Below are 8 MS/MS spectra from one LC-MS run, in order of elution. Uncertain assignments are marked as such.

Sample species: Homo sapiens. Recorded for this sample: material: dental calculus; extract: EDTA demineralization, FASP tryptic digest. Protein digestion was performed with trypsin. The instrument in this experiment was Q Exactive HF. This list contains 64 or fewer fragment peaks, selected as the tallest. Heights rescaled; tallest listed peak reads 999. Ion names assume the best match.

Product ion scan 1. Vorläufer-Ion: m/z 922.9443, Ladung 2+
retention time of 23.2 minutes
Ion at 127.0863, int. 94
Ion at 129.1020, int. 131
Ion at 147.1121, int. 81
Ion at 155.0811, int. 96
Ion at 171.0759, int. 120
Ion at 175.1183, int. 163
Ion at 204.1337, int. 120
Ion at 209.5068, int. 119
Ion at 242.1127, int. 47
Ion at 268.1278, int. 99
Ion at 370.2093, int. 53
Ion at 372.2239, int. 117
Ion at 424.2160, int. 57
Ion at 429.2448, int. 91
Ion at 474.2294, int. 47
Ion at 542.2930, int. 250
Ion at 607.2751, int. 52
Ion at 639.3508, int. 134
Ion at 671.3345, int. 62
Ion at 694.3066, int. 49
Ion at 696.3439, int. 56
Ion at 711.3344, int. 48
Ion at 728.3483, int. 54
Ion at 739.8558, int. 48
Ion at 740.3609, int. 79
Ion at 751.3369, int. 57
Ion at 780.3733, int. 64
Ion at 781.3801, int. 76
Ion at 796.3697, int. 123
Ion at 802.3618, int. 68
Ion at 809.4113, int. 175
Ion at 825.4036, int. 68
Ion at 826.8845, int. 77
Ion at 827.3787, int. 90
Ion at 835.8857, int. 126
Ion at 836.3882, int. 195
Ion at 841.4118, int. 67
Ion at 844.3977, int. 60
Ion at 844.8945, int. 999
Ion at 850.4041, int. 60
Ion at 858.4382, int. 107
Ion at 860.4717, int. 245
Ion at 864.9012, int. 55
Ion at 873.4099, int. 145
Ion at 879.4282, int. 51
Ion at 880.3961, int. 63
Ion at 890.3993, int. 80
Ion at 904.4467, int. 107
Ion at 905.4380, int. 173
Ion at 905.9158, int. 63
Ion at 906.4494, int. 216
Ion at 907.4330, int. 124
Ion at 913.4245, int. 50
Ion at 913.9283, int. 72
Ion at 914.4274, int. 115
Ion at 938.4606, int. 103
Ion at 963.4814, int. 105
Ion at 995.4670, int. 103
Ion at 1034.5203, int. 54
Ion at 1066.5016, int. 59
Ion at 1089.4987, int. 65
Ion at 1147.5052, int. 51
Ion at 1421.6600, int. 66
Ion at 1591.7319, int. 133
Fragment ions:
844.8945 y19++
542.2930 y6+
836.3882 y19-NH3++
873.4099 y20++
1591.7319 y18+
129.1020 a2+
835.8857 y19-H2O++
907.4330 b11+
796.3697 y18++
171.0759 internal P[+15.9949]G
204.1337 y2+
372.2239 y4+
914.4274 parent-NH3++
995.4670 y11+
938.4606 y10+
268.1278 internal GPP[+15.9949]
155.0811 internal GP
127.0863 internal GP-CO
429.2448 y5+
147.1121 y1+
890.3993 b11-NH3+
740.3609 y17++ isotope
913.9283 parent-H2O++
825.4036 y9+
1421.6600 y16+
850.4041 b10+
1066.5016 y12+
424.2160 b5+
864.9012 y20-NH3++
879.4282 a11+
739.8558 y17++
711.3344 y16++
242.1127 internal GPS
Hits:
#1 VGPP[+15.9949]GPSGNAGP[+15.9949]P[+15.9949]GP[+15.9949]P[+15.9949]GPAGK: moderate
Measured neutral mass: 1843.874 Da

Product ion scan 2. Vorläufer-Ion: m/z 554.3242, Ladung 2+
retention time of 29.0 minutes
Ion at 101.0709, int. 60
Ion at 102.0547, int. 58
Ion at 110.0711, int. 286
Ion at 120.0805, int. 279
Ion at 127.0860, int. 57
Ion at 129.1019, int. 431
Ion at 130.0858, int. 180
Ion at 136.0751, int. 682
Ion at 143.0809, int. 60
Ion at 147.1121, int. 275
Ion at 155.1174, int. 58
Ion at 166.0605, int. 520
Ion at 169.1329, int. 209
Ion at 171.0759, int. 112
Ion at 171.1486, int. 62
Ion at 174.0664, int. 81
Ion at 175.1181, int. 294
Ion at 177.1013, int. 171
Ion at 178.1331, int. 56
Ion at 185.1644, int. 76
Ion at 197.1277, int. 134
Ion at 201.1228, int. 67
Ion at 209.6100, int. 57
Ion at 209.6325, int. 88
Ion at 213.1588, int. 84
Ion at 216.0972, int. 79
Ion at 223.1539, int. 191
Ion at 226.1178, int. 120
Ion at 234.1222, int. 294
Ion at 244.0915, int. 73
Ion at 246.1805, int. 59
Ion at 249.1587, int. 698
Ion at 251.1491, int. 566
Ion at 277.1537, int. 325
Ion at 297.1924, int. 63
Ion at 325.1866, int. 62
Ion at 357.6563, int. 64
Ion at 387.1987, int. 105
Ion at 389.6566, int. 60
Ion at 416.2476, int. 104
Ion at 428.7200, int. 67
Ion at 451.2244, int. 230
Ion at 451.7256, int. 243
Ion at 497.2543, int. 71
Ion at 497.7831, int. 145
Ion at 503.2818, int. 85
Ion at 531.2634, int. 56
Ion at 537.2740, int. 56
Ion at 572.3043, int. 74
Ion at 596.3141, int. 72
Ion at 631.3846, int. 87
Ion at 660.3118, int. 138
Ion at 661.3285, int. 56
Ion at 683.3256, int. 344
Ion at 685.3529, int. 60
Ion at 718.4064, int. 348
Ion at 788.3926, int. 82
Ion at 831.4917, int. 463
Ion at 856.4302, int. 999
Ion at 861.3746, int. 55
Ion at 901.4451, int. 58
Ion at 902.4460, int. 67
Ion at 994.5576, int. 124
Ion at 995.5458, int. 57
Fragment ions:
249.1587 a2+
136.0751 imm. Y
831.4917 y7+
129.1019 y1-H2O+
718.4064 y6+
277.1537 b2+
147.1121 y1+
130.0858 y1-NH3+
497.7831 y8++
994.5576 y8+
416.2476 y7++
631.3846 y5+
503.2818 y4+
101.0709 imm. Q
Hits:
#1 LYLSKN[+0.9840]QLK: moderate
#2 LYLSKNQ[+0.9840]LK: very low
Measured neutral mass: 1106.634 Da

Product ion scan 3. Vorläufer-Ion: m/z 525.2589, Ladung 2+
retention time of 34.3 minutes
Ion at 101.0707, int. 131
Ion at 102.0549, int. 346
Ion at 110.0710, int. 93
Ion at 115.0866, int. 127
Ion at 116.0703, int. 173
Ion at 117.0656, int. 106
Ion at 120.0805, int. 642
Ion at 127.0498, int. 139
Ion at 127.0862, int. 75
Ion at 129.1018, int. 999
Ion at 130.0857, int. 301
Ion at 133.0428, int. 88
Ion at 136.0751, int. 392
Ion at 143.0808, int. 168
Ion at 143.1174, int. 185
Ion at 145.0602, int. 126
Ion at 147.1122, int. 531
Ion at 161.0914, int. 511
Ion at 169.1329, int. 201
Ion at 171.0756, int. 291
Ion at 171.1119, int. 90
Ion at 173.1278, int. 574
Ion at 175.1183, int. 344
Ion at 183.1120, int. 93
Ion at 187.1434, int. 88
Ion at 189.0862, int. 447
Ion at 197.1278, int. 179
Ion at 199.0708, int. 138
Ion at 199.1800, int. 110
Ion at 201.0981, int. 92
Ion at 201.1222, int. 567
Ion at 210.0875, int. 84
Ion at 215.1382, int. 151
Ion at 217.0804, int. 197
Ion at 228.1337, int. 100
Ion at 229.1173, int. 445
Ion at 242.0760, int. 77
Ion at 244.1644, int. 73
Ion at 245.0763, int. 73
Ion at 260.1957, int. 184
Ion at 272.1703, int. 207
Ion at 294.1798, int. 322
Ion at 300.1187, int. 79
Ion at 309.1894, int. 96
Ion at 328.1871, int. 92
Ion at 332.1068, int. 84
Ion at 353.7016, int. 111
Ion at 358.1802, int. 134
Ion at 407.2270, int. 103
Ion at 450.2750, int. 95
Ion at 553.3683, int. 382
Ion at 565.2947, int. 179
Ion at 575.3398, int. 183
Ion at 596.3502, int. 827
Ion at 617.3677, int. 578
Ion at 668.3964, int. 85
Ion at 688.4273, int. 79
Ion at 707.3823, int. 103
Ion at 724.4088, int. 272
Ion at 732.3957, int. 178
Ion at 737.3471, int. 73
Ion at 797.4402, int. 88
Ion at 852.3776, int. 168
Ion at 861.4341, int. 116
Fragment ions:
129.1018 y1-H2O+
617.3677 y5+
147.1122 y1+
161.0914 a2+
189.0862 b2+
553.3683 y5-CH4SO+
130.0857 y1-NH3+
171.0756 b2-H2O+
260.1957 y2+
732.3957 y6+
358.1802 internal PLM[+15.9949]
861.4341 y7+
407.2270 y3+
309.1894 y5++
797.4402 y7-CH4SO+
668.3964 y6-CH4SO+
332.1068 internal SQ[+0.9840]D
300.1187 b3-H2O+
Hits:
#1 TSQ[+0.9840]DPLM[+15.9949]IK: high
Mass error: -7.4 ppm | Measured neutral mass: 1048.503 Da

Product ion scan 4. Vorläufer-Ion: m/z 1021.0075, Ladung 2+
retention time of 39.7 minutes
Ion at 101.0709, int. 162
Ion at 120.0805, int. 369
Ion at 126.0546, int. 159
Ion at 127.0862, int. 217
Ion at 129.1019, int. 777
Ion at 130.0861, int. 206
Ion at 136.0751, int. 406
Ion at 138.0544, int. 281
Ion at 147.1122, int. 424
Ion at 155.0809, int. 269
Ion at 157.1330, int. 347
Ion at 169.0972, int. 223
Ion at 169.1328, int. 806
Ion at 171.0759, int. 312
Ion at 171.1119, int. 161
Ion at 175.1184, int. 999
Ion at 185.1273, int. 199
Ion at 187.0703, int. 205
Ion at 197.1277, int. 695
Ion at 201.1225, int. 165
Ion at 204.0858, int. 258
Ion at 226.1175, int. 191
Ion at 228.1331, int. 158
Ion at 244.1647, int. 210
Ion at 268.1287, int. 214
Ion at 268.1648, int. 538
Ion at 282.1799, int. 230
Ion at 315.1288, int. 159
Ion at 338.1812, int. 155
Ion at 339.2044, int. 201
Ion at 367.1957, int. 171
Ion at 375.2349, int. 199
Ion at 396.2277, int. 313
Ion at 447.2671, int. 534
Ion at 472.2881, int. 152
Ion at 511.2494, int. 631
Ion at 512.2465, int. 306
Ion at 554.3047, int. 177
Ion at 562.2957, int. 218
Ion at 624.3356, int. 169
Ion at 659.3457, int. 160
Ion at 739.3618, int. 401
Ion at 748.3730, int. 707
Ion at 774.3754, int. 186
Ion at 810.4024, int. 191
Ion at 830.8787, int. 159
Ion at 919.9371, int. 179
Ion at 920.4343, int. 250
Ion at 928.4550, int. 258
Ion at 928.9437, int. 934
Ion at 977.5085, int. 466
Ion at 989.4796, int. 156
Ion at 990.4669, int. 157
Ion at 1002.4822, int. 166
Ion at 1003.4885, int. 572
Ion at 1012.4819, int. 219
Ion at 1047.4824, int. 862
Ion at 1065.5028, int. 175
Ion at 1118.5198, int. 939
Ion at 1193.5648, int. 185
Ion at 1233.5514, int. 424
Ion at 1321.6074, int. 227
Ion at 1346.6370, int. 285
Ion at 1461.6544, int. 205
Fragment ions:
1118.5198 y10+
928.9437 y17++
1047.4824 y9+
129.1019 y1-H2O+
748.3730 y6+
511.2494 internal PVAQD
268.1648 internal PVA
447.2671 y4+
1233.5514 y11+
147.1122 y1+
157.1330 a2+
1346.6370 y12+
920.4343 y17-NH3++
282.1799 b3+
1012.4819 parent-NH3++
562.2957 y5+
130.0861 y1-NH3+
1461.6544 y13+
185.1273 b2+
919.9371 y17-H2O++
624.3356 internal PVAQDL
101.0709 imm. Q
315.1288 internal AQD
830.8787 y15++
Hits:
#1 AIPVAQDLN[+0.9840]APSDWDSRGK: very high
Mass error: +4.5 ppm | Measured neutral mass: 2040.000 Da

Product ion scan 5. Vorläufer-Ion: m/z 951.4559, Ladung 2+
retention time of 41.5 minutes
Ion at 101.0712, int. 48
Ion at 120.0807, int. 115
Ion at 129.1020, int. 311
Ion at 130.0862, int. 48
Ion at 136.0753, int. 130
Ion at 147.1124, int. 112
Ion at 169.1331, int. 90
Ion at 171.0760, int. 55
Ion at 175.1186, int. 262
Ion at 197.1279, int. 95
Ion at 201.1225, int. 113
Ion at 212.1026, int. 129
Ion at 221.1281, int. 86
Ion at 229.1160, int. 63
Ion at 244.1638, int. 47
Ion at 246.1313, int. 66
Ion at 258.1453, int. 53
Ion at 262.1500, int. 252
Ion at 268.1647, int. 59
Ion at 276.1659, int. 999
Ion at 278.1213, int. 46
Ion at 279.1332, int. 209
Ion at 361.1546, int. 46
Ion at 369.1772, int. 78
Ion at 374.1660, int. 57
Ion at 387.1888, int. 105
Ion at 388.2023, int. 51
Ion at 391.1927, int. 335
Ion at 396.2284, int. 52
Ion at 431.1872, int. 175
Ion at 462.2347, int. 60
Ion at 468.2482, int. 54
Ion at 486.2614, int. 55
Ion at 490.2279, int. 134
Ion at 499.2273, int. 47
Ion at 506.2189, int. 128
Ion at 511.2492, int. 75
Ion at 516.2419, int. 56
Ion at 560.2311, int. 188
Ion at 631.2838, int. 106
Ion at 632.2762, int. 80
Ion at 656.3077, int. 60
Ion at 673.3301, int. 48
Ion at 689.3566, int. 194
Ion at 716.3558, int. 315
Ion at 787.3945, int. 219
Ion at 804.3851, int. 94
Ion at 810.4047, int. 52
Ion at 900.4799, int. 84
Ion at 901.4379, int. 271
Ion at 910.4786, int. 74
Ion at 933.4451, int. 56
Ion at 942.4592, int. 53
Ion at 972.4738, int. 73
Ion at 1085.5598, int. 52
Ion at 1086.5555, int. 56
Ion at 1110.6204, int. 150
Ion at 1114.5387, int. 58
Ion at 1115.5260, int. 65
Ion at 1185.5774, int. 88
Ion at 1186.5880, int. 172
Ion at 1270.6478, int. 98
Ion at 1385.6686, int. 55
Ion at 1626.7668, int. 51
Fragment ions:
276.1659 y2+
391.1927 y3+
716.3558 y6+
175.1186 y1+
787.3945 y7+
689.3566 b12-H2O++
1186.5880 b10+ isotope
1110.6204 y10+
506.2189 y4+
201.1225 internal LN[+0.9840]-CO
631.2838 b5+
1270.6478 y11+
804.3851 b14-H2O++
1185.5774 b10+
900.4799 y8+
229.1160 internal LN[+0.9840]
1114.5387 b9+
374.1660 y3-NH3+
1385.6686 y12+
942.4592 parent-NH3++
388.2023 b3+
101.0712 imm. Q
499.2273 b4-NH3+
Hits:
#1 KVC[+57.0215]QDC[+57.0215]PLLAPLN[+0.9840]DTR as its M+1 isotope: low
#2 KVC[+57.0215]Q[+0.9840]DC[+57.0215]PLLAPLN[+0.9840]DTR: very low
Measured neutral mass: 1900.897 Da (M+1 peak)

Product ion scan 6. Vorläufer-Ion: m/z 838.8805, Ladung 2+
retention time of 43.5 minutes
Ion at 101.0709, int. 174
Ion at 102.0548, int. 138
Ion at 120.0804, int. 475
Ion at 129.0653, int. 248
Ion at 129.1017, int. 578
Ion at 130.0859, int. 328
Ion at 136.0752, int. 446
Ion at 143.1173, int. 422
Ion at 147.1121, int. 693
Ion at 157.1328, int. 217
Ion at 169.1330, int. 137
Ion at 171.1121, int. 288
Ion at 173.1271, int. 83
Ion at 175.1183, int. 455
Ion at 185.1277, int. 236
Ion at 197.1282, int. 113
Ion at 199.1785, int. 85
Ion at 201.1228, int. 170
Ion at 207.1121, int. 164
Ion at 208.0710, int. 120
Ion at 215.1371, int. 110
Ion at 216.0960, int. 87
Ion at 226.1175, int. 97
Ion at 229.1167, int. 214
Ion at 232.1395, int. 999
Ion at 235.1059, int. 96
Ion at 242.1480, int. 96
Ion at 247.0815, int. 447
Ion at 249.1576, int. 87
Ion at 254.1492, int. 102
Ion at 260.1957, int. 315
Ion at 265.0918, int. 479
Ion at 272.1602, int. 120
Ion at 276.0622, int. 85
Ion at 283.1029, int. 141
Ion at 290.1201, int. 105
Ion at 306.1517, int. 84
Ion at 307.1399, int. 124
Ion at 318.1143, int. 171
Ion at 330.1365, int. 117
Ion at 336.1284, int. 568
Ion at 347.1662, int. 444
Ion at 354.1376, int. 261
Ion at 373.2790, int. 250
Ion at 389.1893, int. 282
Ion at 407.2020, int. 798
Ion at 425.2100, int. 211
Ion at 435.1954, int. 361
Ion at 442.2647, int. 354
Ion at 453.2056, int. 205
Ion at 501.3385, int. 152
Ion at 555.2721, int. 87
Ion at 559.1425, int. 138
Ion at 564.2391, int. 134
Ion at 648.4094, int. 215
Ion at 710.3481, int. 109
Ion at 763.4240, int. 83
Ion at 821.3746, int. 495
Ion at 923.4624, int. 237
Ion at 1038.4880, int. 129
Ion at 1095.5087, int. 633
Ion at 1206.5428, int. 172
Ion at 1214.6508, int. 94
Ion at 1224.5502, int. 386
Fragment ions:
147.1121 y1+
1095.5087 y9+
129.1017 y1-H2O+
336.1284 b3-H2O+
265.0918 b2-H2O+
120.0804 imm. F
1224.5502 y10+
435.1954 b4-H2O+
130.0859 y1-NH3+
260.1957 y2+
354.1376 b3+
373.2790 y3+
923.4624 y7+
648.4094 y5+
425.2100 a4+
453.2056 b4+
101.0709 imm. Q
1206.5428 y10-H2O+
501.3385 y4+
283.1029 b2+
102.0548 a1+
564.2391 b5-H2O+
1038.4880 y8+
763.4240 y6+
Hits:
#1 EH[+15.9949]AVEGDC[+57.0215]DFQLLK: moderate
Measured neutral mass: 1675.746 Da

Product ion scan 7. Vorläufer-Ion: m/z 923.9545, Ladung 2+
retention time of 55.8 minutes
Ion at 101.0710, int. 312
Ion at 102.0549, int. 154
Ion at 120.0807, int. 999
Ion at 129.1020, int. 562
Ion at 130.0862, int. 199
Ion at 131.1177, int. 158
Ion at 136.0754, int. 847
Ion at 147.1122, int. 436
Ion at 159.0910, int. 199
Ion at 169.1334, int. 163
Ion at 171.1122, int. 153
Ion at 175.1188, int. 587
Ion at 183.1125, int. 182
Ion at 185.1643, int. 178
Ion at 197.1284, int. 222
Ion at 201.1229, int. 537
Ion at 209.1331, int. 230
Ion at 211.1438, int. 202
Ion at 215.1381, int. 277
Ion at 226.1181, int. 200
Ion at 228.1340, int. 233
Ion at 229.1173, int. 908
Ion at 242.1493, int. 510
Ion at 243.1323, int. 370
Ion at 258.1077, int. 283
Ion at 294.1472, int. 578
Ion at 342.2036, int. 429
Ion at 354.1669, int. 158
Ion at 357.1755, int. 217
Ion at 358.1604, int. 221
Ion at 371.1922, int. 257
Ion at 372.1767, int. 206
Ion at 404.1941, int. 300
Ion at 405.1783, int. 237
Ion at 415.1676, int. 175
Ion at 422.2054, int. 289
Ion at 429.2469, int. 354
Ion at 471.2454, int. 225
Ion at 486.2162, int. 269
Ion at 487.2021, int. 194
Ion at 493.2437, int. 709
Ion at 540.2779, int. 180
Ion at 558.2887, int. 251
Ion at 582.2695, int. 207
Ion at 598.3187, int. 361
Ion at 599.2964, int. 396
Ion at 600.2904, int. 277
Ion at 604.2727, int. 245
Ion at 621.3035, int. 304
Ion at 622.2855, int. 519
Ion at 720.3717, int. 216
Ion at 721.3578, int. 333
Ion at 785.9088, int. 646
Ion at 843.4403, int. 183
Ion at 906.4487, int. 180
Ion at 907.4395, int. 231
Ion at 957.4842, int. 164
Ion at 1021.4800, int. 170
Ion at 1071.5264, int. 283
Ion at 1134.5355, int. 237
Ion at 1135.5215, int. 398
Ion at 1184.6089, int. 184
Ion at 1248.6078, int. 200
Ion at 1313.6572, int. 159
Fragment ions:
229.1173 b2+
493.2437 y4+
294.1472 y2+
129.1020 y1-H2O+
201.1229 a2+
147.1122 y1+
342.2036 b3+
1135.5215 y9+
599.2964 b5+
429.2469 y4-CH4SO+
101.0710 imm. Q
621.3035 y5+
404.1941 y3-H2O+
422.2054 y3+
1071.5264 y9-CH4SO+
486.2162 internal DLQE
371.1922 internal LQE
604.2727 y5-NH3+
405.1783 y3-NH3+
357.1755 internal DLQ
720.3717 y6+
582.2695 b5-NH3+
1248.6078 y10+
159.0910 imm. W
130.0862 y1-NH3+
1184.6089 y10-CH4SO+
906.4487 y7+
1021.4800 y8+
957.4842 y8-CH4SO+
102.0549 imm. E
Hits:
#1 LDLQEINN[+0.9840]WVQAQM[+15.9949]K: moderate
#2 LDLQEINNWVQ[+0.9840]AQM[+15.9949]K: very low
Measured neutral mass: 1845.894 Da

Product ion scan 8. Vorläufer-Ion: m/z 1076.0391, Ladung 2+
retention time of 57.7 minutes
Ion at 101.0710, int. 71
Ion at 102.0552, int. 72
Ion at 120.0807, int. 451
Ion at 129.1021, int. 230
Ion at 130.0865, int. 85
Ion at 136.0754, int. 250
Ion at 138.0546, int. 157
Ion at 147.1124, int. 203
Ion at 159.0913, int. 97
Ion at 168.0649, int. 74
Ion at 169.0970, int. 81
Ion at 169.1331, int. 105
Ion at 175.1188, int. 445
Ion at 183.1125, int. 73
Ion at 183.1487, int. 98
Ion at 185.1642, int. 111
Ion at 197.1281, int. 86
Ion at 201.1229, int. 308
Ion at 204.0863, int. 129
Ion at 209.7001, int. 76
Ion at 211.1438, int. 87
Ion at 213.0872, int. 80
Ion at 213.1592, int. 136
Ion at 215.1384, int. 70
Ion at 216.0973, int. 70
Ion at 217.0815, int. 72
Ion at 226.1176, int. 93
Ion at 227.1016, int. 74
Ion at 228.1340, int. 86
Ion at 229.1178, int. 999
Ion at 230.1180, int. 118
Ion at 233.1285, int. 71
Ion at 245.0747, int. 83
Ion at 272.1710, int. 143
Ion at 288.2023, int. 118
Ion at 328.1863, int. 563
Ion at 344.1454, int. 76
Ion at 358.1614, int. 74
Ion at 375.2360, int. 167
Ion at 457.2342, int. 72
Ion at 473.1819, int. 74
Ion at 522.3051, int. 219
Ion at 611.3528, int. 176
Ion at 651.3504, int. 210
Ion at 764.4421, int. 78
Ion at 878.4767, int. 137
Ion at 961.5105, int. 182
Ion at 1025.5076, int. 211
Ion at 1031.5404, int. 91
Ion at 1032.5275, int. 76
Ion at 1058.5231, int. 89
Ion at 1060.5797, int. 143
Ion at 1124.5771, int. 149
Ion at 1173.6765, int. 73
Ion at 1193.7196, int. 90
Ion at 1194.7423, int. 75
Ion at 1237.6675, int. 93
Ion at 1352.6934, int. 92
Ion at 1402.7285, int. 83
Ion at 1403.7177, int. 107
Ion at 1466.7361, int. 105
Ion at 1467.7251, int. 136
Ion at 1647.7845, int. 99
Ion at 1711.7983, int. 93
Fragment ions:
229.1178 b2+
328.1863 b3+
120.0807 imm. F
175.1188 y1+
201.1229 a2+
522.3051 y4+
1025.5076 y8+
651.3504 y5+
961.5105 y8-CH4SO+
375.2360 y3+
1124.5771 y9+
1060.5797 y9-CH4SO+
878.4767 y7+
213.1592 internal VL
288.2023 y2+
185.1642 internal VL-CO
1466.7361 y12+
1237.6675 y10+
1352.6934 y11+
228.1340 internal NL
1402.7285 y12-CH4SO+
764.4421 y6+
358.1614 internal LDE
102.0552 imm. E
457.2342 internal EVLD
Hits:
#1 VEVLDENN[+0.9840]LVM[+15.9949]NLEFSIR: high
Mass error: +3.3 ppm | Measured neutral mass: 2150.064 Da